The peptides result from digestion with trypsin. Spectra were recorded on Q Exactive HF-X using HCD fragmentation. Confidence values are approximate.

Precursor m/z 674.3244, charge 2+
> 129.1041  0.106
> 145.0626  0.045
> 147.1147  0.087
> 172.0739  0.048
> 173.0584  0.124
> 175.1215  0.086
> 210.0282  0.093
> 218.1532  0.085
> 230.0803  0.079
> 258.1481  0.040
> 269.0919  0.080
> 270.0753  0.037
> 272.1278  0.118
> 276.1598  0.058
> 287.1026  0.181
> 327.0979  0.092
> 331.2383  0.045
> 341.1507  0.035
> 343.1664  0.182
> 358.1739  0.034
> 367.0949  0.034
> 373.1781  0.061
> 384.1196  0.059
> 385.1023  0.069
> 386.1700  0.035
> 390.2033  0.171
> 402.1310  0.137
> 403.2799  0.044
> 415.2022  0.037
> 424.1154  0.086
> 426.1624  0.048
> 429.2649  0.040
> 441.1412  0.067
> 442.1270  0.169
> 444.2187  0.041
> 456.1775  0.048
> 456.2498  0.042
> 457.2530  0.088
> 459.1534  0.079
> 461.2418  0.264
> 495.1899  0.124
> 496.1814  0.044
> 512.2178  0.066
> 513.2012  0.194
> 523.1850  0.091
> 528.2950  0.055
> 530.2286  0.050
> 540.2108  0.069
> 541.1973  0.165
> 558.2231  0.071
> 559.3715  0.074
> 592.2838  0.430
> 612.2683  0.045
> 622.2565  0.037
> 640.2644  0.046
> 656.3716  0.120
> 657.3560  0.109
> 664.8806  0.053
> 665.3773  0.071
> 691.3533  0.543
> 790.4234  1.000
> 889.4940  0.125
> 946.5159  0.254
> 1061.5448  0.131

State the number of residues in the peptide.
13 residues long.

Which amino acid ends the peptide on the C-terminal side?
Lysine, symbol K.

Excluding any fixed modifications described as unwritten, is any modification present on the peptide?
No, there is none to report.

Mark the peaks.
147.11,y(1) +K
276.16,y(2) +E
390.20,y(3) +N
461.24,y(4) +A
592.28,y(5) +M
691.35,y(6) +V
790.42,y(7) +V
889.49,y(8) +V
946.52,y(9) +G
1061.54,y(10) +D
173.06,b(2) +DG
287.10,b(3) +N
402.13,b(4) +D
459.15,b(5) +G
558.22,b(6) +V
129.10,y(1)-H2O
258.15,y(2)-H2O
373.18,y(3)-NH3
444.22,y(4)-NH3
269.09,b(3)-H2O
270.08,b(3)-NH3
384.12,b(4)-H2O
385.10,b(4)-NH3
441.14,b(5)-H2O
442.13,b(5)-NH3
540.21,b(6)-H2O
541.20,b(6)-NH3
640.26,b(7)-NH3
145.06,a(2)
530.23,a(6)
172.07,internal-GN
230.08,internal-ND
272.13,internal-DGV
386.17,internal-NDGV

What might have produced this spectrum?
DGNDGVVVMANEK, probability 0.99

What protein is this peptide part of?
Beta-lactamase-related domain-containing protein (CKN69_05765, A0A7Z8CYU7, Carnobacterium divergens), residues 357 to 369 (shared; other genes: 1).